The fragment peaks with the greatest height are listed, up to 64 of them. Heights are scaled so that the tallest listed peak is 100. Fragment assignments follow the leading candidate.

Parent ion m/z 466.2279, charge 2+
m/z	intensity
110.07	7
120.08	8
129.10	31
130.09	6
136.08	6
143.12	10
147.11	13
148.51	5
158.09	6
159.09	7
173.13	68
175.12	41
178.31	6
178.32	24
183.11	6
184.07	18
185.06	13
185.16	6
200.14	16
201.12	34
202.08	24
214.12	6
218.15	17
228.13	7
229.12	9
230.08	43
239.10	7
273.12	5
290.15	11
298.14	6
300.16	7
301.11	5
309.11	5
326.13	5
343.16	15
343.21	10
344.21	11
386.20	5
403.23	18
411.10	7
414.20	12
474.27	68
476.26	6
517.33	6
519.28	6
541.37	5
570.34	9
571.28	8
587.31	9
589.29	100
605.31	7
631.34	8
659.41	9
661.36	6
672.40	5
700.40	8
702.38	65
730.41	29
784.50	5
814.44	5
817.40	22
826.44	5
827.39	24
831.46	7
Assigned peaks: 589.29 [y5] | 474.27 [y4] | 702.38 [y6] | 230.08 [b2] | 175.12 [y1] | 201.12 [internal DL-CO] | 202.08 [a2] | 817.40 [y7] | 403.23 [y3] | 343.16 [b3] | 290.15 [y2] | 229.12 [internal DL] | 571.28 [y5-H2O] | 300.16 [internal LDA] | 158.09 [y1-NH3] | 273.12 [y2-NH3] | 386.20 [y3-NH3] | 326.13 [b3-NH3]
Putative peptide: NDLDALDR
Confidence: 98%
Calculated monoisotopic mass: 930.4407 Da
Mass error: +0.6 ppm
Intensity explained: 49%
Measured neutral mass: 930.441 Da
Residues the ladder does not order: none

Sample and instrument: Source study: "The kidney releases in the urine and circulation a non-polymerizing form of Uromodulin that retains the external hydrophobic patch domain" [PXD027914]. Proteolysis was carried out with trypsin. Note that fragmentation was by HCD.